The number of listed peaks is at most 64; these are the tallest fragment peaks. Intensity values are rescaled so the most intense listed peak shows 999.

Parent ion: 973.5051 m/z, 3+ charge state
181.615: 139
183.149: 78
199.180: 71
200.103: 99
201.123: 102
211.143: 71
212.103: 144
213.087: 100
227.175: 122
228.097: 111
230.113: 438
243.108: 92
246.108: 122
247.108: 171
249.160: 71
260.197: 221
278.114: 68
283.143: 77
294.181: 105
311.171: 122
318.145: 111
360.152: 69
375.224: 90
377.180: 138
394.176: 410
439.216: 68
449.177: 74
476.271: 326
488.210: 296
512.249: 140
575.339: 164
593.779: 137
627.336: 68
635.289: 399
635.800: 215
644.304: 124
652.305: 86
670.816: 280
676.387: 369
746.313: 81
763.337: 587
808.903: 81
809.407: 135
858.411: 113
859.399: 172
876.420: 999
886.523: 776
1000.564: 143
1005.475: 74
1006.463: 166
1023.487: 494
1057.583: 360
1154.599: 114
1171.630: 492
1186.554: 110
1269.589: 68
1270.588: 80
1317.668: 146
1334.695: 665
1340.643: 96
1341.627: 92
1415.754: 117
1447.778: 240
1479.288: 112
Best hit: (cam)-STNQFQIFYTALLYNGNPITVTDLK
Est. probability: 0.40
Alternative assignments: something unlisted (0.60)
Observed mass: 2917.493 Da
Matched peaks:
181.615: 139 "unassigned"
183.149: 78 "internal PI-28"
199.180: 71 "internal LL-28"
200.103: 99 "unassigned"
201.123: 102 "internal TV"
211.143: 71 "internal PI"
212.103: 144 "internal NP"
213.087: 100 "unassigned"
227.175: 122 "internal LL"
228.097: 111 "b2-18"
230.113: 438 "unassigned"
243.108: 92 "internal NQ"
246.108: 122 "b2"
247.108: 171 "unassigned"
249.160: 71 "unassigned"
260.197: 221 "y2"
278.114: 68 "internal YN"
283.143: 77 "unassigned"
294.181: 105 "unassigned"
311.171: 122 "unassigned"
318.145: 111 "unassigned"
360.152: 69 "b3"
375.224: 90 "y3"
377.180: 138 "unassigned"
394.176: 410 "unassigned"
439.216: 68 "unassigned"
449.177: 74 "internal YNGN"
476.271: 326 "y4"
488.210: 296 "b4"
512.249: 140 "unassigned"
575.339: 164 "y5"
593.779: 137 "unassigned"
627.336: 68 "internal PITVTD"
635.289: 399 "unassigned"
635.800: 215 "unassigned"
644.304: 124 "unassigned"
652.305: 86 "unassigned"
670.816: 280 "unassigned"
676.387: 369 "y6"
746.313: 81 "b6-17"
763.337: 587 "b6"
808.903: 81 "unassigned"
809.407: 135 "unassigned"
858.411: 113 "b7-18"
859.399: 172 "b7-17"
876.420: 999 "b7"
886.523: 776 "y8"
1000.564: 143 "y9"
1005.475: 74 "b8-18"
1006.463: 166 "b8-17"
1023.487: 494 "b8"
1057.583: 360 "y10"
1154.599: 114 "y11-17"
1171.630: 492 "y11"
1186.554: 110 "b9"
1269.589: 68 "b10-18"
1270.588: 80 "b10-18 M+1"
1317.668: 146 "y12-17"
1334.695: 665 "y12"
1340.643: 96 "unassigned"
1341.627: 92 "unassigned"
1415.754: 117 "unassigned"
1447.778: 240 "y13"
1479.288: 112 "unassigned"

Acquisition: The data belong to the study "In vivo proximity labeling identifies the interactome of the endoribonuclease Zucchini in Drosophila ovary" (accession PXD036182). The biological source of the sample is Drosophila melanogaster. Recorded for this sample: material: ovary; genotype: transgenic Zucchini-TurboID; treatment: bait: Zucchini-TurboID; extract: streptavidin-enriched biotinylated peptides. Proteins were cut into peptides with trypsin. Fragmentation: HCD; instrument: Orbitrap Eclipse.